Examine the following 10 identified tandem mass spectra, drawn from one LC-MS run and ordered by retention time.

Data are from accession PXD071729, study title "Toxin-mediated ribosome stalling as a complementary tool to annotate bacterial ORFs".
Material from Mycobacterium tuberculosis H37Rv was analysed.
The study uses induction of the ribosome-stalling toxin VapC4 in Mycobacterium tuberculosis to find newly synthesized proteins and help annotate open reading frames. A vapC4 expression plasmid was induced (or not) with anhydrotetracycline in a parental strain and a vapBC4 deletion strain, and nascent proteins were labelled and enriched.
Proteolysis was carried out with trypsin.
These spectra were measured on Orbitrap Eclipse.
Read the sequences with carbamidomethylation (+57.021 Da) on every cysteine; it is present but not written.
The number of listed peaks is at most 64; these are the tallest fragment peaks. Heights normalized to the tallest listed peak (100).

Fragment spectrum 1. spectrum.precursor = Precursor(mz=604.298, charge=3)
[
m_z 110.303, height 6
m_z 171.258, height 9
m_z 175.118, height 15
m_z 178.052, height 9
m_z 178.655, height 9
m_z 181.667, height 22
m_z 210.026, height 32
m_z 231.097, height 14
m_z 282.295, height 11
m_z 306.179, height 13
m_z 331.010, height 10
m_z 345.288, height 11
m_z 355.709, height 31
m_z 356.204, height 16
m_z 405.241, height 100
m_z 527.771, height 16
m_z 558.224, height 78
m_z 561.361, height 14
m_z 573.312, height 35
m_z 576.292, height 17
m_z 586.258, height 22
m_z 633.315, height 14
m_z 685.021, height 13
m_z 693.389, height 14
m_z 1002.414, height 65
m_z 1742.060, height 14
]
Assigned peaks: 175.118 -> y1, 355.709 -> y6 2+, 405.241 -> y7 2+, 633.315 -> y11 2+, 1002.414 -> b10
ID: SSGSARPDEDVPAPNRR
Probability: 0.90
Competing matches: nothing close

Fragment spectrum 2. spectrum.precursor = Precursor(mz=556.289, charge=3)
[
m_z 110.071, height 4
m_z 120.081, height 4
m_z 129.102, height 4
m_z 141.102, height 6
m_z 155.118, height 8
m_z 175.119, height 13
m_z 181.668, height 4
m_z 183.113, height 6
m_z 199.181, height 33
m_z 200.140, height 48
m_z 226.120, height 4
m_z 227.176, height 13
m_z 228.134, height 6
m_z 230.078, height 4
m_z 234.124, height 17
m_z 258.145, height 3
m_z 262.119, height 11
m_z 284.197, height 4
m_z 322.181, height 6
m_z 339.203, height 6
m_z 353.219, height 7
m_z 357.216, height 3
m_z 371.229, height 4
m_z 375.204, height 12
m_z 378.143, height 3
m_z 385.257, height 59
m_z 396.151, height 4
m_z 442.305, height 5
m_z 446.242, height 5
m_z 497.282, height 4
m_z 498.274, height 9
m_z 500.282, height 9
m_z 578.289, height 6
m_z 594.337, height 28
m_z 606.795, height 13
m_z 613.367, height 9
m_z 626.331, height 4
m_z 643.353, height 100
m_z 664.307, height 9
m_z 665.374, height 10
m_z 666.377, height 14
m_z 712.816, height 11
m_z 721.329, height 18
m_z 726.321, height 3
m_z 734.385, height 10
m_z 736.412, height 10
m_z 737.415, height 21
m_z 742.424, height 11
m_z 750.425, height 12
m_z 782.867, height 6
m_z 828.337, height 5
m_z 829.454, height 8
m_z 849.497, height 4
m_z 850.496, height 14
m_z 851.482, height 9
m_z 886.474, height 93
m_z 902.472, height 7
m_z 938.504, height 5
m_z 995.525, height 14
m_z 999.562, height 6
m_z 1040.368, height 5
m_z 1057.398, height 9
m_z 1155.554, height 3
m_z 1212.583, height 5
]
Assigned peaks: 110.071 -> immonium H, 120.081 -> immonium F, 175.119 -> y1, 378.143 -> b3-H2O, 396.151 -> b3, 734.385 -> y6, 902.472 -> y8
ID: EEHIAGKPAPDSFLR
Probability: 0.90
Competing matches: nothing close
Further peaks fit a co-eluting peptide: NINDGCGSTHLDPLR (3+, m/z 556.93): 228.134 -> b2, 385.257 -> y3, 500.282 -> y4, 613.367 -> y5, 750.425 -> y6, 938.504 -> y8, 995.525 -> y9, 1155.554 -> y10, 1212.583 -> y11

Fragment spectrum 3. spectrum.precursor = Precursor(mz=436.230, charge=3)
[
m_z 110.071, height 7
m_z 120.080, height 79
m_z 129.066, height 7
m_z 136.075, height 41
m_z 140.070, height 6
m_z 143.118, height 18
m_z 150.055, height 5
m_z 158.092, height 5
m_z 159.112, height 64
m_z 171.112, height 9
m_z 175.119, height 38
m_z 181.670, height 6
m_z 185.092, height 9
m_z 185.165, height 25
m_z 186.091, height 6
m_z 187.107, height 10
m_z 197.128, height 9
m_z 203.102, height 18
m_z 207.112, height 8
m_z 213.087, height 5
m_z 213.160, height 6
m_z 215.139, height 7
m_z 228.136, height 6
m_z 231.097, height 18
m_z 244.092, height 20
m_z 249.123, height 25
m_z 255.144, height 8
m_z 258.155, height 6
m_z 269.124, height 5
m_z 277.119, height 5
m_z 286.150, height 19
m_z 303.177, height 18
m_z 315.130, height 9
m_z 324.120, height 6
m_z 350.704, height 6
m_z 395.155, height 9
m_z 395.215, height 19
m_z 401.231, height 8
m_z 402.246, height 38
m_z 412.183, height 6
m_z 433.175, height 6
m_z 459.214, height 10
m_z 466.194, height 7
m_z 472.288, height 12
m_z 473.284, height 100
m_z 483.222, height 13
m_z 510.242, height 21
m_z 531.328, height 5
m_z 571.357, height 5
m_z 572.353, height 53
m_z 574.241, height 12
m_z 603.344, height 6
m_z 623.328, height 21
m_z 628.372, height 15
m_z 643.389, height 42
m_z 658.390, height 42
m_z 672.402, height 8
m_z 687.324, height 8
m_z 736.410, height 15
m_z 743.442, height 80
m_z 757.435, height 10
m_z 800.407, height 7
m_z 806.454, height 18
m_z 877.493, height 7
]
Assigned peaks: 129.066 -> GA internal, 136.075 -> immonium Y, 143.118 -> AV-CO internal, 158.092 -> y1-NH3, 159.112 -> a2, 171.112 -> AV internal, 175.119 -> y1, 187.107 -> b2, 228.136 -> VQ internal, 244.092 -> GAD internal, 286.150 -> y2-NH3, 303.177 -> y2, 315.130 -> GADA internal, 395.215 -> y7-NH3 2+, 402.246 -> y3, 412.183 -> b5-H2O, 473.284 -> y4, 483.222 -> b6-H2O, 572.353 -> y5, 643.389 -> y6, 806.454 -> y7, 877.493 -> y8
ID: SVGADAYAVAVQR
Probability: 0.99
Competing matches: nothing close
Further peaks fit a co-eluting peptide: FETELLDHM[Oxidation]R (3+, m/z 436.21): 277.119 -> b2, 459.214 -> y3, 574.241 -> y4, 687.324 -> y5, 800.407 -> y6

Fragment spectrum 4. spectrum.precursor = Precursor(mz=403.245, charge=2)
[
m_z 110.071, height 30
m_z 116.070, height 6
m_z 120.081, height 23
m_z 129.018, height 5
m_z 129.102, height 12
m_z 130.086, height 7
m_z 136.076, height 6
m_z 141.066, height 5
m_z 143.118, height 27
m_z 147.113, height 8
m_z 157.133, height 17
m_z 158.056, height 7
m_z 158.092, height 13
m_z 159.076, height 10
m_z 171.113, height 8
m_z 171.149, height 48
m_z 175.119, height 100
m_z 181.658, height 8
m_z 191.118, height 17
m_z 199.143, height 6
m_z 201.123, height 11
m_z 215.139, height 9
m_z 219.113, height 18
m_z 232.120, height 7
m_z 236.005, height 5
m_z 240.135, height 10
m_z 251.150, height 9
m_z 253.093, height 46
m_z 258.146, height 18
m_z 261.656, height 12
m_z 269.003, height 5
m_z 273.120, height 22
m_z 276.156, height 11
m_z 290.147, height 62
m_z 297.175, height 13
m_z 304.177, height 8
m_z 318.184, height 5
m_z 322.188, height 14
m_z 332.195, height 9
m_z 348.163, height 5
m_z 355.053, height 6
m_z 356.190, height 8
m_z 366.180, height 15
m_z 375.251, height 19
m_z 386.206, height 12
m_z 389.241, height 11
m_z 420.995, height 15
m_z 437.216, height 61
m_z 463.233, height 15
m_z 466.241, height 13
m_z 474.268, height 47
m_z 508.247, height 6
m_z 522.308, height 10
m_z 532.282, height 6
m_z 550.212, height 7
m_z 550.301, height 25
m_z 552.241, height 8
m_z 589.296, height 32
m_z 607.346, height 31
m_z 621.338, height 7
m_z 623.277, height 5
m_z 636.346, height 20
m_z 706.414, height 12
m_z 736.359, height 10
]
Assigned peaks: 120.081 -> immonium F, 129.102 -> y1-H2O, 130.086 -> y1-NH3, 147.113 -> y1, 171.149 -> a2, 199.143 -> b2, 258.146 -> y2-H2O, 276.156 -> y2, 304.177 -> y5 2+, 389.241 -> y3, 607.346 -> y5, 706.414 -> y6
ID: VVAFLEK
Probability: 0.99
Competing matches: nothing close
Further peaks fit a co-eluting peptide: ALHDLADAIDR (3+, m/z 403.88): 175.119 -> y1, 290.147 -> y2, 322.188 -> b3, 437.216 -> b4, 474.268 -> y4, 550.301 -> b5, 589.296 -> y5, 621.338 -> b6, 736.359 -> b7

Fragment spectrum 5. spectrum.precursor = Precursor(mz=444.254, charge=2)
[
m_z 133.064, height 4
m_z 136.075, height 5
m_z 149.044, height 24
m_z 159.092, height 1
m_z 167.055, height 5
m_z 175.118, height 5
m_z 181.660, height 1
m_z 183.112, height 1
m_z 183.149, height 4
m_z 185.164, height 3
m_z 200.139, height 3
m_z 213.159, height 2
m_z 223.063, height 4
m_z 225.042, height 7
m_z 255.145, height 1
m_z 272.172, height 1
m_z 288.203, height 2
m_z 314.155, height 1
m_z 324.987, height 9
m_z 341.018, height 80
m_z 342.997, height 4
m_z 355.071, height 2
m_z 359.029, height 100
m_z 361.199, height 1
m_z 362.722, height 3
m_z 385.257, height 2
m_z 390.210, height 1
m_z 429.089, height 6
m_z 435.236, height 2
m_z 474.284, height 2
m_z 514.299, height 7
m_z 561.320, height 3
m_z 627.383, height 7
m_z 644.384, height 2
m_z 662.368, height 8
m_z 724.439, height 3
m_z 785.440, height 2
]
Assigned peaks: 136.075 -> immonium Y, 175.118 -> y1, 255.145 -> y2-NH3, 272.172 -> y2, 362.722 -> y6 2+, 385.257 -> y3, 514.299 -> y4, 627.383 -> y5, 724.439 -> y6
ID: YPIELPR
Probability: 0.90
Competing matches: nothing close

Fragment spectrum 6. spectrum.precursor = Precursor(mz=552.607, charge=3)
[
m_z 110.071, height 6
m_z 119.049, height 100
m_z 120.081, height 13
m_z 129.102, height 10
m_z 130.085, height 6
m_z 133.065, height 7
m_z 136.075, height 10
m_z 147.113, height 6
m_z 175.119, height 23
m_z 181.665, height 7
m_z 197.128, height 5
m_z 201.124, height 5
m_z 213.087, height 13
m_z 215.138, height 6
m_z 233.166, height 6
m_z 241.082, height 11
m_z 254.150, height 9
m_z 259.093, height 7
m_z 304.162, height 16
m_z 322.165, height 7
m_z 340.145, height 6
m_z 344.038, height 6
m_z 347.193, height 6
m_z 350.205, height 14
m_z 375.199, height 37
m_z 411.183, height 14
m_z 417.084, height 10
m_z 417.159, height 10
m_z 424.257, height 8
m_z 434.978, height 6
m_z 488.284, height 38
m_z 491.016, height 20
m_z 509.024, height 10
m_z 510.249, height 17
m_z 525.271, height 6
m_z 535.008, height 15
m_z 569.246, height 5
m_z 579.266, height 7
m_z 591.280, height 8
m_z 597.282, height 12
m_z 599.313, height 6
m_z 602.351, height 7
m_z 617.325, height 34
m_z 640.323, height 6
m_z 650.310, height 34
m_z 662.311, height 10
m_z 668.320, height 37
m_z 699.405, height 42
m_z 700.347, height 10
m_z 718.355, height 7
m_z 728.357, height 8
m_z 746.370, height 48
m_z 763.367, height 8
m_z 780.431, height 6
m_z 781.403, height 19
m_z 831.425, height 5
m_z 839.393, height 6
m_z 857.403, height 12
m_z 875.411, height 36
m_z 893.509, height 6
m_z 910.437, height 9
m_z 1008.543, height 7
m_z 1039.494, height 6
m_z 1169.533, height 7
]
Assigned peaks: 110.071 -> immonium H, 175.119 -> y1, 241.082 -> EE-H2O internal, 259.093 -> EE internal, 304.162 -> y2, 340.145 -> b3, 375.199 -> y3, 411.183 -> b4, 488.284 -> y4, 510.249 -> b5, 579.266 -> b6-H2O, 597.282 -> b6, 599.313 -> y5-H2O, 617.325 -> y5, 640.323 -> a7, 650.310 -> b7-H2O, 668.320 -> b7, 728.357 -> y6-H2O, 746.370 -> y6, 781.403 -> b8, 857.403 -> y7-H2O, 875.411 -> y7, 1039.494 -> b10
ID: MAHAVSAIEEELAER
Probability: 0.99
Competing matches: nothing close

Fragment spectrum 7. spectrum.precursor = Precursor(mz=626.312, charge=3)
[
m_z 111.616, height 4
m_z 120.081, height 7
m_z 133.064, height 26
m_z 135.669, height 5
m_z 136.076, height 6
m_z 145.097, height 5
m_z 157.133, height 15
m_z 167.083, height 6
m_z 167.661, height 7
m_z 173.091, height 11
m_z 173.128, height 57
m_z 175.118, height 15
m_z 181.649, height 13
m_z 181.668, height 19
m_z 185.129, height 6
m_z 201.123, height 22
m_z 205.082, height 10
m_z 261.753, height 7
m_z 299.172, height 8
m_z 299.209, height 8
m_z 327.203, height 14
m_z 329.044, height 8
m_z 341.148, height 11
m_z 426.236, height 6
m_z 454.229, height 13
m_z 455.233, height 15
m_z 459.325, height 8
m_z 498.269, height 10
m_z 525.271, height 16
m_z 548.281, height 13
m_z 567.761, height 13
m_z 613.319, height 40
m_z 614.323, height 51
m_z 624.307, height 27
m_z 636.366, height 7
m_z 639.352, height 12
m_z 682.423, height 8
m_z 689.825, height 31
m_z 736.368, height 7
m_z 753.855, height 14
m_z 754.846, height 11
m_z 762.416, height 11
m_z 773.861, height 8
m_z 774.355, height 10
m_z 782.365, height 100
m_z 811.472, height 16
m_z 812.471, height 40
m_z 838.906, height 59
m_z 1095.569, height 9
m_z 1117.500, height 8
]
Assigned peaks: 173.128 -> a2, 175.118 -> y1, 201.123 -> b2, 299.172 -> LGQ internal, 567.761 -> y9 2+, 624.307 -> y10 2+, 689.825 -> y11 2+, 753.855 -> y12 2+, 782.365 -> y13 2+, 838.906 -> y14 2+, 1117.500 -> y9-NH3
ID: SLLGQMLTSRPCPTCR
Probability: 0.90
Competing matches: nothing close

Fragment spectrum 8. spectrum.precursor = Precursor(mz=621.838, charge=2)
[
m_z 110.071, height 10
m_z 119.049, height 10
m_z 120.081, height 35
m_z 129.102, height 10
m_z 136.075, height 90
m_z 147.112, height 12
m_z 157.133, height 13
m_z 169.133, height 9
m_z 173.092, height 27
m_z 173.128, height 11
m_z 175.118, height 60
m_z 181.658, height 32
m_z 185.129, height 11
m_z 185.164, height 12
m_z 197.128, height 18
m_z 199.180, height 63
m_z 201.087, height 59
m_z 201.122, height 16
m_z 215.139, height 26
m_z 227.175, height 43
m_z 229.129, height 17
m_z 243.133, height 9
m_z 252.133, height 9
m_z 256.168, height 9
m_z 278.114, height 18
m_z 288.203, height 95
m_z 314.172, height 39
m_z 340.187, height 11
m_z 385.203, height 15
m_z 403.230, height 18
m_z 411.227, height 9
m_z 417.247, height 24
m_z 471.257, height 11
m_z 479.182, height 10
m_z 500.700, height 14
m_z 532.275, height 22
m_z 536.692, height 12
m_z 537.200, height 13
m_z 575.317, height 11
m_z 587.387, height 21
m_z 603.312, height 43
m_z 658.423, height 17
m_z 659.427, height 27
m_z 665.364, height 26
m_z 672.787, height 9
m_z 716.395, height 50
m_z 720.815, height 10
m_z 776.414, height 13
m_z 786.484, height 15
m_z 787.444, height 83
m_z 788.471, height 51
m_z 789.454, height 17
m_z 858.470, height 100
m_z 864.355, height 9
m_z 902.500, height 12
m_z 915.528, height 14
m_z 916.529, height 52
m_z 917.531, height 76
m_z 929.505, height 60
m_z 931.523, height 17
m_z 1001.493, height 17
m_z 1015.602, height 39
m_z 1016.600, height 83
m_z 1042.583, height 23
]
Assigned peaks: 173.092 -> a2, 175.118 -> y1, 201.087 -> b2, 256.168 -> LAA internal, 314.172 -> b3, 385.203 -> b4, 417.247 -> y3, 532.275 -> y4, 603.312 -> y5, 716.395 -> y6, 787.444 -> y7, 858.470 -> y8, 929.505 -> y9, 1042.583 -> y10
ID: AELAAALADIER
Probability: 0.99
Competing matches: nothing close
Further peaks fit a co-eluting peptide: LLVEQASVILR (2+, m/z 620.89): 227.175 -> b2, 288.203 -> y2, 587.387 -> y5, 658.423 -> y6, 786.484 -> y7, 915.528 -> y8

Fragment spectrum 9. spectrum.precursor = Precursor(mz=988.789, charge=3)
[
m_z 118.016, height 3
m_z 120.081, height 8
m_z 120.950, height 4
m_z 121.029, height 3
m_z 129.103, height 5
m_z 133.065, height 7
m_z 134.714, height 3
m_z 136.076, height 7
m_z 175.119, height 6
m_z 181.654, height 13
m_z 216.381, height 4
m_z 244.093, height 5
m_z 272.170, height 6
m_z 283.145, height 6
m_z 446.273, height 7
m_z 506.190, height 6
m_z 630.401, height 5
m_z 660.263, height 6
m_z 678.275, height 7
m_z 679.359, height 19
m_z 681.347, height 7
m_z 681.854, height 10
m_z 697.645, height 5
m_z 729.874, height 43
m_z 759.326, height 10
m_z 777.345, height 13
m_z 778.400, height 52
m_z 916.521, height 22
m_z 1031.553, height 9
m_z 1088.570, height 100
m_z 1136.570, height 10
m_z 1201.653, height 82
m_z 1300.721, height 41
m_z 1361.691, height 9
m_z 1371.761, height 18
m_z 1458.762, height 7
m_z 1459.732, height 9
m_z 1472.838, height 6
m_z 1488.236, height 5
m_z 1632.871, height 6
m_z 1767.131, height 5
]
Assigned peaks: 120.081 -> immonium F, 136.076 -> immonium Y, 175.119 -> y1, 272.170 -> y2, 283.145 -> a2, 679.359 -> y5, 681.347 -> y11 2+, 681.854 -> y11 2+ 13C, 729.874 -> y12 2+, 778.400 -> y13 2+, 1136.570 -> y9, 1361.691 -> y11
ID: FYQASSSEM[Oxidation]FGASPPPQNELTPFYPR
Probability: 0.90
Competing matches: nothing close

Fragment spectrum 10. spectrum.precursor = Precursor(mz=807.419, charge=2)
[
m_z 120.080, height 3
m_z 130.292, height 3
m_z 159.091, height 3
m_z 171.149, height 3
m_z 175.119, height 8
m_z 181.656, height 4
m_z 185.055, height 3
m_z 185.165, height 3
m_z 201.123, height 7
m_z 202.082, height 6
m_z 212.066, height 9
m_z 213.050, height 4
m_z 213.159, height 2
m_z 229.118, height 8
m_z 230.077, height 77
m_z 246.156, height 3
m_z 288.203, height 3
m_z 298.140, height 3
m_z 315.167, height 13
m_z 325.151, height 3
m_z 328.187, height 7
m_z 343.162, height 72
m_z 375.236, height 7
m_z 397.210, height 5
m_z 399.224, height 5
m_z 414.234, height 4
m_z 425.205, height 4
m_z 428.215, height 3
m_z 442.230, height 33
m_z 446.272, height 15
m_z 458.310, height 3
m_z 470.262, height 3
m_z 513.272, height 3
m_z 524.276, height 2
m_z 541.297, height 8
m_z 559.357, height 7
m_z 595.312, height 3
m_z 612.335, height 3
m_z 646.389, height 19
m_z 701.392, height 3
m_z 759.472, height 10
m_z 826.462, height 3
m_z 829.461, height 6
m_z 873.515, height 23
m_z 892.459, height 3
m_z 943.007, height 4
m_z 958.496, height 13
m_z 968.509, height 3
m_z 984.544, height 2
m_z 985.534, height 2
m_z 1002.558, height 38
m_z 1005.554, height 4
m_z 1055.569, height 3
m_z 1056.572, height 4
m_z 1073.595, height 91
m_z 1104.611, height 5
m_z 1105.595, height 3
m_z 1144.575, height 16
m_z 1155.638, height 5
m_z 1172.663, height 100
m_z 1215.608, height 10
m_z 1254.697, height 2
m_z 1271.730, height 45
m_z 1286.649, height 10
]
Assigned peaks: 159.091 -> immonium W, 175.119 -> y1, 201.123 -> a2, 229.118 -> b2, 246.156 -> y2, 328.187 -> b3, 399.224 -> b4, 458.310 -> y4, 470.262 -> b5, 701.392 -> y6, 958.496 -> y8, 1144.575 -> y9, 1215.608 -> y10, 1286.649 -> y11
ID: DLVAAWEQQDVLAR
Probability: 0.90
Competing matches: nothing close
Further peaks fit a co-eluting peptide: DNIVVAENLSIASLR (2+, m/z 807.45): 230.077 -> b2, 288.203 -> y2, 343.162 -> b3, 375.236 -> y3, 442.230 -> b4, 446.272 -> y4, 541.297 -> b5, 559.357 -> y5, 612.335 -> b6, 646.389 -> y6, 759.472 -> y7, 873.515 -> y8, 968.509 -> b9, 1002.558 -> y9, 1073.595 -> y10, 1172.663 -> y11, 1271.730 -> y12